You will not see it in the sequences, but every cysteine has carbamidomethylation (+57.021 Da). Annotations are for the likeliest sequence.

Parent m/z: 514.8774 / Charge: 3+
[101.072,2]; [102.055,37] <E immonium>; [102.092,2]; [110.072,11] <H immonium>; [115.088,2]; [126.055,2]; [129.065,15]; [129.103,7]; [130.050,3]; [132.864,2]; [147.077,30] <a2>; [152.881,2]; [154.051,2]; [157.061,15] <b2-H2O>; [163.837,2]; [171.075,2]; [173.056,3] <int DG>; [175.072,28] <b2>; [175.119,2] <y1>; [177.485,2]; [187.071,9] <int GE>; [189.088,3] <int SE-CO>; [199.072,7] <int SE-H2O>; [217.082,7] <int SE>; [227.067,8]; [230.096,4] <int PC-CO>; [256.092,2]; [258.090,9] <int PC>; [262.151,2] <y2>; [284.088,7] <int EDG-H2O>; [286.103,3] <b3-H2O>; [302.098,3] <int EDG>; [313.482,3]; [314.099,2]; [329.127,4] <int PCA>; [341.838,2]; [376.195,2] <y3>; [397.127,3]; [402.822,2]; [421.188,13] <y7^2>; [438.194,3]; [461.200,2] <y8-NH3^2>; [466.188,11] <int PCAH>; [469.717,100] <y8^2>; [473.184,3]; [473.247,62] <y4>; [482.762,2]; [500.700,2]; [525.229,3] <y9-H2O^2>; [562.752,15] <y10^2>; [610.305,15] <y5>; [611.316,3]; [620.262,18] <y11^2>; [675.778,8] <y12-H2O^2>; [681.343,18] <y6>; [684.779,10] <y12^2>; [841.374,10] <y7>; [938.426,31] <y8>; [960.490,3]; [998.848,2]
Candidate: SSEDGEPCAHPNSR
How sure: confident, 99%
Modified residues: only the fixed ones | Calculated mass: 1541.6165 Da | Mass error: -4.0 ppm | Backbone bonds with an ion: 11 of 13 | Order not shown by the fragments: G5-E6

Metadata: Species sampled: Homo sapiens. Experimental condition: method: Q Exactive, LC-MS/MS. Fragmentation used: HCD.